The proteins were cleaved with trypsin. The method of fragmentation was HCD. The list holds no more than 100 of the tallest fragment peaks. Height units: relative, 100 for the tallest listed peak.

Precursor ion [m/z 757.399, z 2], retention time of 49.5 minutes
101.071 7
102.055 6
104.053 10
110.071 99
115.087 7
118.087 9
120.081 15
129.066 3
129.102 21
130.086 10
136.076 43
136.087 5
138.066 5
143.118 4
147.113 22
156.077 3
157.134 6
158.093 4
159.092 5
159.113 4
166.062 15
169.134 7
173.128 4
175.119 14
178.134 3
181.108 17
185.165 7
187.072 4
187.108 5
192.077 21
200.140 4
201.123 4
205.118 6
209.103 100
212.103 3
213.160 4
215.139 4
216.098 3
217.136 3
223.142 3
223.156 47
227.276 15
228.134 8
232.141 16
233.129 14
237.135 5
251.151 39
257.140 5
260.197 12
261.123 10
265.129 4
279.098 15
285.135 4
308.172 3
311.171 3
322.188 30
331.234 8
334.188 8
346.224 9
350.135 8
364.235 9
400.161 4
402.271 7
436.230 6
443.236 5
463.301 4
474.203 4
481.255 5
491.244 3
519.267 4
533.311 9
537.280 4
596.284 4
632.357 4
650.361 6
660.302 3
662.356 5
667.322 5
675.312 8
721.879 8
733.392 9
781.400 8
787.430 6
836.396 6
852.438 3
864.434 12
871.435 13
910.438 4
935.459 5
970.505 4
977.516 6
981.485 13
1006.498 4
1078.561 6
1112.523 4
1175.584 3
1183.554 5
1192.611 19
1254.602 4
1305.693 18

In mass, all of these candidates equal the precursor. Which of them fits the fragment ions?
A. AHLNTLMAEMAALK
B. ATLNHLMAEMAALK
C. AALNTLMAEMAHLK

A, peptide AHLNTLMAEMAALK. Totals of matched b and y ions: 25 for A, 19 for B and 4 for C.

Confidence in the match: 99%
Ion assignments:
- imm(E), 102.055
- imm(M), 104.053
- imm(H), 110.071
- y1-H2O, 129.102
- y1-NH3, 130.086
- y1, 147.113
- a2, 181.108
- internal LN-CO, 200.140
- b2, 209.103
- internal TL, 215.139
- internal NT, 216.098
- internal HL-CO, 223.156
- internal LN, 228.134
- internal HL, 251.151
- y2, 260.197
- b3, 322.188
- y3, 331.234
- y4, 402.271
- b4, 436.230
- b9²⁺, 491.244
- b5-H2O, 519.267
- y5, 533.311
- b5, 537.280
- b6-H2O, 632.357
- b6, 650.361
- y6, 662.356
- y13²⁺, 721.879
- y7, 733.392
- b7, 781.400
- b8, 852.438
- y8, 864.434
- y9, 977.516
- b9, 981.485
- y10, 1078.561
- b10, 1112.523
- y11-NH3, 1175.584
- b11, 1183.554
- y11, 1192.611
- b12, 1254.602
- y12, 1305.693